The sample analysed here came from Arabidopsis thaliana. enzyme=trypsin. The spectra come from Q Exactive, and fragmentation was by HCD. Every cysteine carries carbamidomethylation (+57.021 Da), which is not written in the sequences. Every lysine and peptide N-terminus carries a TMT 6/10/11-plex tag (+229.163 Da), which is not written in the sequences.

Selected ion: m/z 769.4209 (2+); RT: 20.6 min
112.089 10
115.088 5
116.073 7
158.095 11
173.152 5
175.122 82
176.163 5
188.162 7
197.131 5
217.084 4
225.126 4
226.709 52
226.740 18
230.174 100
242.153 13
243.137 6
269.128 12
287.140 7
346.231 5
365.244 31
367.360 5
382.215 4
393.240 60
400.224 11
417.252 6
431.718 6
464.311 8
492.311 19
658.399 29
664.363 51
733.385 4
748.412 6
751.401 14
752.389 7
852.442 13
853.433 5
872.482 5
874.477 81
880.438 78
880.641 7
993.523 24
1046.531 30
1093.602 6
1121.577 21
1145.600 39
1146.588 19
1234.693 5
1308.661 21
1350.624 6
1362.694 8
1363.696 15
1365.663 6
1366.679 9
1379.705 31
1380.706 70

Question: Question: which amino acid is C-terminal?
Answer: Arginine, written R.

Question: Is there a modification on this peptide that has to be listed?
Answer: Modifications to report: none.

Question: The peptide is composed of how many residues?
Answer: 11 residues in total.

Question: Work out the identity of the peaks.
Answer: 175.122 y_1 +R; 417.252 y_3 +LE; 658.399 y_5 +LQ; 874.477 y_7 +SE; 1046.531 y_9 +GD; 1145.600 y_10 +V; 393.240 b_1 +Y; 492.311 b_2 +V; 664.363 b_4 +GD; 751.401 b_5 +S; 880.438 b_6 +E; 993.523 b_7 +L; 1121.577 b_8 +Q; 158.095 y_1-NH3; 287.140 y_2-NH3; 400.224 y_3-NH3; 733.385 b_5-H2O; 365.244 a_1; 464.311 a_2; 852.442 a_6; 1093.602 a_8; 217.084 SE internal; 225.126 EL-H2O internal; 242.153 LQ internal; 243.137 EL internal; 112.089 imm. R-NH3; 230.174 cleaved tag; 853.433 a_6 isotope; 1146.588 y_10 isotope

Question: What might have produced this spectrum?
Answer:
  YVGDSELQLER [near certain, 99%]

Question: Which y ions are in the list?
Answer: y1, y3, y5, y7, y9 and y10.

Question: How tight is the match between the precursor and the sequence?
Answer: Referenced to the computed m/z of 769.4066, the error is +18.6 ppm.

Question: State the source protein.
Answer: Tubulin beta-7 chain (TUBB7, P29515), residues 36 to 46.

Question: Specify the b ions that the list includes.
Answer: b1, b2, b4, b5, b6, b7 and b8.